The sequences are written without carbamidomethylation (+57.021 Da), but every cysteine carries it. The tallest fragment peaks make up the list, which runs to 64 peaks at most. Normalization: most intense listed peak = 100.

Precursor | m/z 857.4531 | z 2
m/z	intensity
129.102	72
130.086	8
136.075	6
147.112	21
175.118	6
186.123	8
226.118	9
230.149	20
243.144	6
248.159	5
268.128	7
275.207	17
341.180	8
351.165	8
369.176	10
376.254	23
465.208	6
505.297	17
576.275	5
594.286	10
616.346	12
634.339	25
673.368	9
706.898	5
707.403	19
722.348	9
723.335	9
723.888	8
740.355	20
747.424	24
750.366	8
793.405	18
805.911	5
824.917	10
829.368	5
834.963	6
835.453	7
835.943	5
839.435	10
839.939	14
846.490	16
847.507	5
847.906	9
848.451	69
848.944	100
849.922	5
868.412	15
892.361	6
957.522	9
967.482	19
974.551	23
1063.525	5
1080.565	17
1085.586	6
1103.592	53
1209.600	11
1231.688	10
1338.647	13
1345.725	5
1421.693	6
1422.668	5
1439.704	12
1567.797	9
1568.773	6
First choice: LN(-17.03)GTNKEQVIEETKK [leaning, 70%]; none of these [doubtful, 30%]
Precursor neutral mass: 1712.892 Da
Fragment assignments: y1-H2O 129.10, y1-NH3 130.09, y1 147.11, internal-TK 230.15, internal-NK 243.14, b3 268.13, y2 275.21, a4 341.18, b4-H2O 351.17, b4 369.18, y3 376.25, b5-H2O 465.21, y4 505.30, b6-NH3 594.29, y10²⁺ 616.35, y5 634.34, y11²⁺ 673.37, b7-H2O 722.35, b7-NH3 723.34, y12²⁺ 723.89, b7 740.36, y6 747.42, y7 846.49, precursor-H2O²⁺ 848.45, precursor-NH3²⁺ 848.94, b8 868.41, y8-NH3 957.52, b9 967.48, y8 974.55, b10 1080.57, y9-H2O 1085.59, y9 1103.59, b11 1209.60, y10 1231.69, b12 1338.65, y11 1345.73, b13-H2O 1421.69, b13-NH3 1422.67, b13 1439.70, b14 1567.80

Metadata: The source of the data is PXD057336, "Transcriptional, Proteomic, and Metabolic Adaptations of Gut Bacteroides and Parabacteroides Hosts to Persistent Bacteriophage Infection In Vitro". The proteins underwent trypsin digestion. The instrument was Orbitrap Exploris 480, and the fragmentation method was HCD.